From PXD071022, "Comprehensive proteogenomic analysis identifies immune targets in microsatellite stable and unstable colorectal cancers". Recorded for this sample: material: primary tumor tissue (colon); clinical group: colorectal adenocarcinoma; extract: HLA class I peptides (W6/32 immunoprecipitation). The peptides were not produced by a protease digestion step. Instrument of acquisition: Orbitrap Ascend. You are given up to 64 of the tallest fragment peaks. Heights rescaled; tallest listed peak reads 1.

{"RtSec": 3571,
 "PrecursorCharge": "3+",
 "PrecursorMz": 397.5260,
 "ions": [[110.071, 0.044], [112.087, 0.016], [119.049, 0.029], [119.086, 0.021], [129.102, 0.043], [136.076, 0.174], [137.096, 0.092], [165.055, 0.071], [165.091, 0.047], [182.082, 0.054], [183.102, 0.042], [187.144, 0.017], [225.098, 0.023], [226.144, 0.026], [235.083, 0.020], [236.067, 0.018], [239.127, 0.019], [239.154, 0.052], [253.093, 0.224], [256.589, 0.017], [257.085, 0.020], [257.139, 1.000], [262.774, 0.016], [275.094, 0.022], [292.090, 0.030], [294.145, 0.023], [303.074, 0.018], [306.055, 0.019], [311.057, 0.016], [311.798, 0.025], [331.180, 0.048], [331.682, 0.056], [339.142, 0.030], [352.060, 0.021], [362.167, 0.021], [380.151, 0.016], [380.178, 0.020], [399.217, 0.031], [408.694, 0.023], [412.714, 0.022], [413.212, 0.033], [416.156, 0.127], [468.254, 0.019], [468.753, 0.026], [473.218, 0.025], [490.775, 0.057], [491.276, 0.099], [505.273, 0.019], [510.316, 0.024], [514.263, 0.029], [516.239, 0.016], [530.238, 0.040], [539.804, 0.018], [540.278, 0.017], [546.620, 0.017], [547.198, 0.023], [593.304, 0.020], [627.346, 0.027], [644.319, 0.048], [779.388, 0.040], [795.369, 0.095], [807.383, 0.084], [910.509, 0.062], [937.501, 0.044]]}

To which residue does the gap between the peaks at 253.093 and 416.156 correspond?
The gap comes to 163.063. The residue that fits is tyrosine (Y), residue mass 163.063.

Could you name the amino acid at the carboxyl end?
L/I, that is, leucine or isoleucine.

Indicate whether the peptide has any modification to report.
No reportable modification.

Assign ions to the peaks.
- 253.093: b2 +DH
- 416.156: b3 +Y
- 547.198: b4 +M
- 408.694: b6++ +LR
- 473.218: b7++ +E
- 530.238: b8++ +N
- 514.263: y4-NH3
- 627.346: y5-NH3
- 235.083: b2-H2O
- 225.098: a2
- 110.071: H immonium
- 112.087: R-NH3 immonium
- 136.076: Y immonium

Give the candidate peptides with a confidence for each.
DHYMLRENL
Match confidence: 0.98